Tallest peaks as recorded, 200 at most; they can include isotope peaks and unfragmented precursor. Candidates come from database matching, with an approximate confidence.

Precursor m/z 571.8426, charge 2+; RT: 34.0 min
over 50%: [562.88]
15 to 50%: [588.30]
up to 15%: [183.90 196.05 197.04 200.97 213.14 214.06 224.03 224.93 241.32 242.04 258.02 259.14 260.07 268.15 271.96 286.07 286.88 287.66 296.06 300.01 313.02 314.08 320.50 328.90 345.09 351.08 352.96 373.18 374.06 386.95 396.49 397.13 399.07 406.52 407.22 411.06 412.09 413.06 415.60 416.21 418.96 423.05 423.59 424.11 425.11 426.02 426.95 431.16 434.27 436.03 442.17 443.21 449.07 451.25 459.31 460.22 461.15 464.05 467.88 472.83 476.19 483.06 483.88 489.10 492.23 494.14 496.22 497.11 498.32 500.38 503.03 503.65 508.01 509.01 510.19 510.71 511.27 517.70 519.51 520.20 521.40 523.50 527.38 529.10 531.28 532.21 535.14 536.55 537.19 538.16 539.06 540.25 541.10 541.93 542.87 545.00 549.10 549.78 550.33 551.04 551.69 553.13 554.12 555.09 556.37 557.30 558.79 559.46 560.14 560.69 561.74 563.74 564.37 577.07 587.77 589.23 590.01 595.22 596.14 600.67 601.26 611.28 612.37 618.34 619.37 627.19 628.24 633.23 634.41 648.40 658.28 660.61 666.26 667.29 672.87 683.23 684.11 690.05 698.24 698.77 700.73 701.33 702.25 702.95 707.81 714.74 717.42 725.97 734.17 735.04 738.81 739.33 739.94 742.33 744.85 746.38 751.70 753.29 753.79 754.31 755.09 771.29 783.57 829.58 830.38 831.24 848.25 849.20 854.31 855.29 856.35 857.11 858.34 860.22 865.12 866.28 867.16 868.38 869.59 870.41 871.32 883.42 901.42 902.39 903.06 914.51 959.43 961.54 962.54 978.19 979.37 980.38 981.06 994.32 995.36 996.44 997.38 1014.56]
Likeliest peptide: KIAELNSVIR
Reliability: 0.90
Also possible: none found
Mods: none; Theoretical neutral mass: 1141.6819 Da; Intensity explained: 72%; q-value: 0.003; Source protein: Janus kinase and microtubule-interacting protein 1 (JAKMIP1, Q96N16); Species: Homo sapiens; Measured neutral mass: 1141.671 Da; Specificity: one end was not made by the enzyme; Residues whose order the peaks leave open: K1-I2, A3-E4, N6-R10
Identified fragments:
b4-NH3: 425.11
b4-NH3 13C: 426.02
b5-NH3: 538.16
b5-NH3 13C: 539.06
parent-H2O^2: 562.88
y5: 588.30
y5 13C: 589.23
y6: 701.33
y6 13C: 702.25
y8: 901.42
y8 13C: 902.39

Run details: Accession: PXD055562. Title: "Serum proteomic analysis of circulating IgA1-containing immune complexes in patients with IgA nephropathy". The sample was taken from Homo sapiens. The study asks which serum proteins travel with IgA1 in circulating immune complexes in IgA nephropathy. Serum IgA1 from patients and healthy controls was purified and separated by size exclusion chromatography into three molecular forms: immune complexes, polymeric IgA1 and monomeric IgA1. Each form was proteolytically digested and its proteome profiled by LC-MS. Experimental condition: material: blood serum; extract: monomeric IgA1 fraction. Enzymatic digestion was performed using trypsin. Spectrometer: LTQ Orbitrap Velos. MS2 resolution: low (0.5 m/z tolerance).